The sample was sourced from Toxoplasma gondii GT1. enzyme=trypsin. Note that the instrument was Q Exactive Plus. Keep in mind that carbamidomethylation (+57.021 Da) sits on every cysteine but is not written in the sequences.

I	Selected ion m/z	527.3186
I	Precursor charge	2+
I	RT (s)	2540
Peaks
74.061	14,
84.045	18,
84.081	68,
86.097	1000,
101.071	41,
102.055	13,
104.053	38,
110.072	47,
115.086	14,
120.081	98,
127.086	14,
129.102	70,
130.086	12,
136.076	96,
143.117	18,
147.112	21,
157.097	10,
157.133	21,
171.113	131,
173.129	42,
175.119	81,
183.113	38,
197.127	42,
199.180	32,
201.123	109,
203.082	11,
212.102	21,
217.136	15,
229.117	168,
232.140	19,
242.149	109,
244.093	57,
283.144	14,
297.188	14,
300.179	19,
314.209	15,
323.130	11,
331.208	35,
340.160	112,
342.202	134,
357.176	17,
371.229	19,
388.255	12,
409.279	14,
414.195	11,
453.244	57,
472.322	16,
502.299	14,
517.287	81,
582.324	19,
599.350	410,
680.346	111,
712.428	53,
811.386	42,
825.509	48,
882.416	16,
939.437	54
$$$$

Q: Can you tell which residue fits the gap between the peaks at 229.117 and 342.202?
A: Observed 113.085, residue mass 113.084, matched to leucine or isoleucine (L/I).

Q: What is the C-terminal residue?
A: Lysine, symbol K.

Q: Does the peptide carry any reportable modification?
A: Negative.

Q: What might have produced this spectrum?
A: LDLLPNQLK [0.99]

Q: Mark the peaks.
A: [(86.097, "imm L/I"), (599.350, "y5"), (229.117, "b2"), (342.202, "b3"), (340.160, "internal PNQ"), (242.149, "internal QL"), (201.123, "a2"), (129.102, "y1-H2O"), (84.081, "imm K-NH3"), (453.244, "internal LPNQ"), (712.428, "y6"), (825.509, "y7"), (101.071, "imm Q"), (147.112, "y1"), (212.102, "internal PN"), (371.229, "y3-NH3"), (300.179, "y5 2+"), (582.324, "y5-NH3"), (84.045, "imm Q-NH3"), (314.209, "a3"), (502.299, "y4"), (130.086, "y1-NH3"), (388.255, "y3")]

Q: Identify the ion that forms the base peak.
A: Ion imm L/I is the peak at m/z 86.097: the immonium ion of leucine or isoleucine.